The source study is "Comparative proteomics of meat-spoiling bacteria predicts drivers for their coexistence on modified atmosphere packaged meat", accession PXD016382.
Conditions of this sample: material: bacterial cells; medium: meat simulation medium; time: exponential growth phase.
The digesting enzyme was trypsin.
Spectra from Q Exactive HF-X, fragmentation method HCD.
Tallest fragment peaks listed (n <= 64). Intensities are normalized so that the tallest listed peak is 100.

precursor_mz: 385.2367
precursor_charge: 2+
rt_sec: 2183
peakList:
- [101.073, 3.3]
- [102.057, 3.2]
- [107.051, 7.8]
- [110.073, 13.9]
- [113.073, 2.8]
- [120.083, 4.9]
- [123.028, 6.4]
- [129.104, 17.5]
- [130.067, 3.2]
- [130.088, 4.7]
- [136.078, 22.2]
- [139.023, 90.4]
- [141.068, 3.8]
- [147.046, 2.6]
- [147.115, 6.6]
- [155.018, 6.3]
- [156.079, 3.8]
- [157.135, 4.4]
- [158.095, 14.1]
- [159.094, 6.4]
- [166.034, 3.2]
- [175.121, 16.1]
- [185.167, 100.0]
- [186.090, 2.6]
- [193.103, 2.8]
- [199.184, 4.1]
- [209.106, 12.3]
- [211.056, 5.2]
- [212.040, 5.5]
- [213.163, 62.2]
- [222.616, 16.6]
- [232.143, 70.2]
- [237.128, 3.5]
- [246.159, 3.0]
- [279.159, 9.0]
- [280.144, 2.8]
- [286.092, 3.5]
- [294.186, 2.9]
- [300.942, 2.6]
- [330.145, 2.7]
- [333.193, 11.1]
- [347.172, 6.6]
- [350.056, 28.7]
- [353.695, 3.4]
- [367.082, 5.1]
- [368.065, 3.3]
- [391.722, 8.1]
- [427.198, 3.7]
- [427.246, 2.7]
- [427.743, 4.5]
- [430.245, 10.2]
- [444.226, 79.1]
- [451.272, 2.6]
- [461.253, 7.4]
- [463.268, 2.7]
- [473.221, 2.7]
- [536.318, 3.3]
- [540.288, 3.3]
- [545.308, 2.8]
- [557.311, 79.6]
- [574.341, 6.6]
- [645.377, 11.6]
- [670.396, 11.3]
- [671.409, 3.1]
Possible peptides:
  VILPDGR | near certain
Chemical formula: C34H60N10O10
Theoretical neutral mass: 768.4494 Da
Precursor mass error: +12.3 ppm
Explained intensity: 55%
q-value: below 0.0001
Taxon: Leuconostoc gasicomitatum
Peak assignments: 158.095 (y1-NH3), 175.121 (y1), 185.167 (a2), 213.163 (b2), 222.616 (y4^2), 232.143 (y2), 279.159 (y5^2), 330.145 (y3-NH3), 347.172 (y3), 427.198 (y4-NH3), 444.226 (y4), 540.288 (y5-NH3), 557.311 (y5), 670.396 (y6)